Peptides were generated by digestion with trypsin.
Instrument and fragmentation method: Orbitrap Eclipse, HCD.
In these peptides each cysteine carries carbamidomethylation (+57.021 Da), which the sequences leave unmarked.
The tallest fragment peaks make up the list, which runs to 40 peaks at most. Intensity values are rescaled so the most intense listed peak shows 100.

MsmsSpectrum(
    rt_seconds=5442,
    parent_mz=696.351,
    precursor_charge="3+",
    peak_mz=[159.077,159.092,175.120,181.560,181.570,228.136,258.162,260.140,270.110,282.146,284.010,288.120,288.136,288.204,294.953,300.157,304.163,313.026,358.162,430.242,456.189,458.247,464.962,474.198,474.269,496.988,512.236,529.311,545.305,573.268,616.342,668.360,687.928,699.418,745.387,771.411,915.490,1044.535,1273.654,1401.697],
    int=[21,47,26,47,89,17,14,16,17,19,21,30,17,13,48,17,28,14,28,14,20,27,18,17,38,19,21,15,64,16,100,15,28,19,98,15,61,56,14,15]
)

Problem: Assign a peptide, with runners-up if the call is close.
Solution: DATWVLEDIEK[Acetyl]EAAK[Acetyl]ER (0.90)

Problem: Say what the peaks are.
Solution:
y5: 616.342
y6: 745.387
y4: 545.305
y7: 915.490
y8: 1044.535
immonium W: 159.092
y3: 474.269
b3: 288.120
y2: 304.163
int(LED): 358.162
y7++: 458.247
y1: 175.120
a2: 159.077
b4-H2O: 456.189
int(EK[Acetyl]-H2O): 282.146
b4: 474.198
int(TW): 288.136
b3-H2O: 270.110
int(EK[Acetyl]): 300.157
b5: 573.268
int(TW-CO): 260.140
y11: 1401.697

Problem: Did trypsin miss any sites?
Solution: Missed cleavages: none.

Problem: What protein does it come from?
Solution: 25S rRNA (cytosine(2278)-C(5))-methyltransferase (RCM1, P53972), residues 6 to 22.